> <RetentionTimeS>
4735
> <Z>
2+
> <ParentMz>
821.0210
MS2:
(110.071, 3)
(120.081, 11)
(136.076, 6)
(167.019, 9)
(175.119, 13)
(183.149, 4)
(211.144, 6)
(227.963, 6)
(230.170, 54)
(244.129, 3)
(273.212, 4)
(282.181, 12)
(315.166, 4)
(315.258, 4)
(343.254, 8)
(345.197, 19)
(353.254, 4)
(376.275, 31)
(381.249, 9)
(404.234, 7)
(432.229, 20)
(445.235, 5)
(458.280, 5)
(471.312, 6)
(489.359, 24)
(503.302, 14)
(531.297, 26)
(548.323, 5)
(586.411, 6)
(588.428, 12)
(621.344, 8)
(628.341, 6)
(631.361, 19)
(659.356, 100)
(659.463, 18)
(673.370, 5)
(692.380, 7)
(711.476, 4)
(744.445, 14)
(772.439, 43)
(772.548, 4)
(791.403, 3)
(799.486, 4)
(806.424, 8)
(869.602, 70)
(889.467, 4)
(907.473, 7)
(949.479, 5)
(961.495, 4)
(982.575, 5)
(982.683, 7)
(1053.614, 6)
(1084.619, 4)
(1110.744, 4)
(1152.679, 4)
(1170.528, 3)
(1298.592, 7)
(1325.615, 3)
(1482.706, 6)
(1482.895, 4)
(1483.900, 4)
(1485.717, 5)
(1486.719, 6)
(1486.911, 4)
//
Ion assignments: internal-IP-CO 183.15, internal-IP 211.14, cleaved tag 230.17, internal-PIA 282.18, internal-SVQ 315.17, b1 345.20, y1 376.28, internal-PIAV 381.25, a2 404.23, b2 432.23, y2 489.36, a3 503.30, b3 531.30, y3 588.43, a4 631.36, b4 659.36, y4 659.46, a5 744.45, b5 772.44, y5 772.55, y6 869.60, b7 982.58, y7 982.68, b8 1053.61, y8 1110.74, b9 1152.68
Best match: [TMT6plex]-DSVQIPIAVLK[TMT6plex], high
PTMs: a TMT 6/10/11-plex tag on the N-terminus and a TMT 6/10/11-plex tag on K11; Backbone bonds with an ion: 10 of 10; Protein match: Nucleoplasmin-like protein (Nlp, Q27415); Protein positions: 58-68; Protein's organism: Drosophila melanogaster; Measured neutral mass: 1640.027 Da

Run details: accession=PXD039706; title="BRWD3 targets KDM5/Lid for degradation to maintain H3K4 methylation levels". Biological source: Drosophila melanogaster. Sample conditions: material: embryos; time: 18-24 h after egg laying; extract: anti-HA immunoprecipitation; mixed conditions: BRWD3-HA IP and Oregon-R control IP, 3 replicates each. Digestion: trypsin. The instrument was Orbitrap Fusion, and the fragmentation method was HCD.